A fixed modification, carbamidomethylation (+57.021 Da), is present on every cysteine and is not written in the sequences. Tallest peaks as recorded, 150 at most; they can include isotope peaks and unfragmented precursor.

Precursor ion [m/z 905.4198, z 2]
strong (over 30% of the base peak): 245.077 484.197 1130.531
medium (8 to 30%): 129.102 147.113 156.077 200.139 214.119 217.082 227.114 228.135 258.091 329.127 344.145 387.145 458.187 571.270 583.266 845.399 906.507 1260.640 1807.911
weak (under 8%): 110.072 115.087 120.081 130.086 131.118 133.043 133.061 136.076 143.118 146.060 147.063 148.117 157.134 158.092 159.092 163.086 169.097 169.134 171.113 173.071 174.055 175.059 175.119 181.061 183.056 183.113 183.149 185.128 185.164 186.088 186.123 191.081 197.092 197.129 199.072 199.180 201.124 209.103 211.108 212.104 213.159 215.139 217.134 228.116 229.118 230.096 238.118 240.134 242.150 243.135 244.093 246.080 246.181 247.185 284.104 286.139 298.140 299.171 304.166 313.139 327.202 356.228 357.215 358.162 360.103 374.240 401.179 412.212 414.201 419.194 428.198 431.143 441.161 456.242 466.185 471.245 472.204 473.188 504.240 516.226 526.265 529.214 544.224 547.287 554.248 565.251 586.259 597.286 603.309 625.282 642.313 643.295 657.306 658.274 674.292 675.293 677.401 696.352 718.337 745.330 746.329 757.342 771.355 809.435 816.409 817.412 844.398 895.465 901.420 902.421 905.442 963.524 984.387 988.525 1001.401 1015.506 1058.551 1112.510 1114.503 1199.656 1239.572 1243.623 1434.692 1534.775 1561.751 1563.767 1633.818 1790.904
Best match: DEVNLADDEIIVPCAH
Probability: 99%
Next best: none in contention
Error: -0.0 ppm | Intensity explained: 54% | Bond coverage: 13 of 15 | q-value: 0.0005 | From protein: Ubiquitin carboxyl-terminal hydrolase 7 (LOC126912510, A0A9R0F3U9) | Protein's organism: Spodoptera frugiperda | Measured neutral mass: 1808.825 Da | Order not fixed by the main ion series: D1-E2, D8-E9
Fragment ions: y1 +H at 156.077 | y2 +A at 227.114 | y3 +C at 387.145 | y4 +P at 484.197 | y5 +V at 583.266 | y6 +I at 696.352 | y7 +I at 809.435 | y11 at 1239.572 | b2 +DE at 245.077 | b3 +V at 344.145 | b4 +N at 458.187 | b5 +L at 571.270 | b6 +A at 642.313 | b7 +D at 757.342 | b9 +DE at 1001.401 | y2-H2O at 209.103 | y4-H2O at 466.185 | b4-NH3 at 441.161 | b5-NH3 at 554.248 | b6-NH3 at 625.282 | b9-NH3 at 984.387 | a2 at 217.082 | internal-LA-CO at 157.134 | internal-VP-CO at 169.134 | internal-LA at 185.128 | internal-IV-CO at 185.164 | internal-VN-CO at 186.123 | internal-VP at 197.129 | internal-NL-CO at 200.139 | internal-EV-CO at 201.124 | internal-EV-H2O at 211.108 | internal-IV at 213.159 | internal-VN at 214.119 | internal-EI-CO at 215.139 | internal-NL at 228.135 | internal-EV at 229.118 | internal-PC-CO at 230.096 | internal-EI at 243.135 | internal-PC at 258.091 | internal-NLA at 299.171 | internal-VNL at 327.202 | internal-PCA at 329.127 | internal-DEI at 358.162 | internal-DDE at 360.103 | internal-NLAD at 414.201 | internal-VPCA at 428.198 | internal-ADDE at 431.143 | internal-EVNL at 456.242 | internal-DEII at 471.245 | internal-DDEI at 473.188 | H immonium at 110.072 | C(cam) immonium at 133.043 | y2+i at 228.116 | b2+i at 246.080

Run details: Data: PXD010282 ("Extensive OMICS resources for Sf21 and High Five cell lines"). The study's record names Spodoptera frugiperda and Trichoplusia ni. Conditions of this sample: strain: Sf21; material: cells; extract: tryptic peptides, high pH reversed-phase prefractionated; method: MaxQuant Andromeda peak list, HCD FTMS. The digest was prepared with trypsin. The software merged each recognised isotope cluster into one peak at charge 1.